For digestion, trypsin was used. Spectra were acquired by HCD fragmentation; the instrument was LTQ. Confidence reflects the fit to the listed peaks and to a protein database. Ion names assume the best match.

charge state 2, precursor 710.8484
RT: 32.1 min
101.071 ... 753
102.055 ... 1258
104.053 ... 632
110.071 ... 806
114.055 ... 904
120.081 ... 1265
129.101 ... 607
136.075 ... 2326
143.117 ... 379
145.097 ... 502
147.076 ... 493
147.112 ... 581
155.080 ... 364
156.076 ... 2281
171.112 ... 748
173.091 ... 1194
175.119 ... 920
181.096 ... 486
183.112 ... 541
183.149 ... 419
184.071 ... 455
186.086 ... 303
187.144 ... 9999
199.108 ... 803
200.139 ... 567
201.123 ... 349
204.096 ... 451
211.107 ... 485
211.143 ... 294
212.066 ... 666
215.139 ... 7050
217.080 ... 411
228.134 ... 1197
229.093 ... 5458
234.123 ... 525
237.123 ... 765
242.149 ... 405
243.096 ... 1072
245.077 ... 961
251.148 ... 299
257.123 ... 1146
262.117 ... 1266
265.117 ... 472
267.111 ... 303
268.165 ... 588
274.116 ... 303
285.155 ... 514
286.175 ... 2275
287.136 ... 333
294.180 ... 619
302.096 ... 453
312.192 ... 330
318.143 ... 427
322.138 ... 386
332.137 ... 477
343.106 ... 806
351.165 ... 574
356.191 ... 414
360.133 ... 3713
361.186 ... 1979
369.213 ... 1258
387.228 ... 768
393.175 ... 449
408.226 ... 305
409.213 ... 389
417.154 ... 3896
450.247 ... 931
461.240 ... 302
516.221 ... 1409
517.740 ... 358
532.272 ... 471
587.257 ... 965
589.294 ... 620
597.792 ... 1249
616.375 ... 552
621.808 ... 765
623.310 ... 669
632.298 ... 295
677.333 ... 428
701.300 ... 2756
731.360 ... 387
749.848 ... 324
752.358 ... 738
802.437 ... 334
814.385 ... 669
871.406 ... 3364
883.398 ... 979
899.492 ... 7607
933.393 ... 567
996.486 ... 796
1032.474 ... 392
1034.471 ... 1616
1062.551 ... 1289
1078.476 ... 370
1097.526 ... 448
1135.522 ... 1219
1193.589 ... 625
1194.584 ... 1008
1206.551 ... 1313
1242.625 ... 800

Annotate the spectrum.
156.076,y1 +H
257.123,y2 +T
417.154,y3 +C[Carbamidomethyl]
516.221,y4 +V
587.257,y5 +A
701.300,y6 +N
814.385,y7 +I
871.406,y8 +G
1034.471,y9 +Y
517.740,y9++
1135.522,y10 +T
1206.551,y11 +A
215.139,b2 +TL
286.175,b3 +A
268.165,b3-H2O
369.213,b4-H2O
532.272,b5-H2O
589.294,b6-H2O
187.144,a2
143.117,GI-CO internal
145.097,AT-CO internal
155.080,AT-H2O internal
171.112,GI internal
173.091,AT internal
186.086,NA internal
200.139,IN-CO internal
228.134,IN internal
237.123,TY-CO internal
265.117,TY internal
285.155,GIN internal
322.138,TYG internal
356.191,GINA internal
393.175,ATYG internal
110.071,imm. H
136.075,imm. Y

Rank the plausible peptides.
TLATYGINAVC[Carbamidomethyl]TH (confidence 99%)

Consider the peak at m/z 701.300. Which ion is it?
m/z 701.300 is identified as y6, representing the last 6 residues (NAVCTH), charge 1+.

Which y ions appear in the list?
y1, y2, y3, y4, y5, y6, y7, y8, y9, y10 and y11.

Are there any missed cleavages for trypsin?
None were missed.